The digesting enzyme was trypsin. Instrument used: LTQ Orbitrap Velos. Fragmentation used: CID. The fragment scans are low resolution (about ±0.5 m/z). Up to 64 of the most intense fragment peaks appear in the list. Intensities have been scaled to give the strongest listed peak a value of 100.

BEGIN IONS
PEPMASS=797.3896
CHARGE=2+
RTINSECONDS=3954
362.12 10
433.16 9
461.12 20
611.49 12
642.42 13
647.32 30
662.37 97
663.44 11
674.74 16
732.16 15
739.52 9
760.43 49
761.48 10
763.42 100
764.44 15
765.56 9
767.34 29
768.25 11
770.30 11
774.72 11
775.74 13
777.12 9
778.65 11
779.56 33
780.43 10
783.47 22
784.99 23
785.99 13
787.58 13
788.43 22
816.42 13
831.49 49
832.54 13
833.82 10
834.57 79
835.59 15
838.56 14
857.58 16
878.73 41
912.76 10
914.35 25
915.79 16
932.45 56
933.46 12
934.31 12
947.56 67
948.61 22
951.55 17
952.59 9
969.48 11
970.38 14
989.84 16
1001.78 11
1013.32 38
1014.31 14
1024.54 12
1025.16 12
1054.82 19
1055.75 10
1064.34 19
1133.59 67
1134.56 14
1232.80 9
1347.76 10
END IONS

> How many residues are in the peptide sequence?
The peptide is 14 residues long.

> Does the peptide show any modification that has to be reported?
Yes. The peptide carries the following: oxidation on M1.

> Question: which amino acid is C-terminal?
R (arginine).

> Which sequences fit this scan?
  M(ox)VDVWLATPFEGGR (confidence 99%)

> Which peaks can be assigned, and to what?
662.37: y(6), 763.42: y(7) +T, 834.57: y(8) +A, 947.56: y(9) +L, 1133.59: y(10) +W, 1232.80: y(11) +V, 1347.76: y(12) +D, 362.12: b(3) +M(ox)VD, 461.12: b(4) +V, 647.32: b(5) +W, 760.43: b(6) +L, 831.49: b(7) +A, 932.45: b(8) +T, 816.42: y(8)-H2O, 433.16: a(4), 788.43: parent-H2O^2, 663.44: y(6)+i, 761.48: b(6)+i, 764.44: y(7)+i, 832.54: b(7)+i, 835.59: y(8)+i, 933.46: b(8)+i, 948.61: y(9)+i, 1134.56: y(10)+i

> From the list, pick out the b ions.
b3, b4, b5, b6, b7 and b8.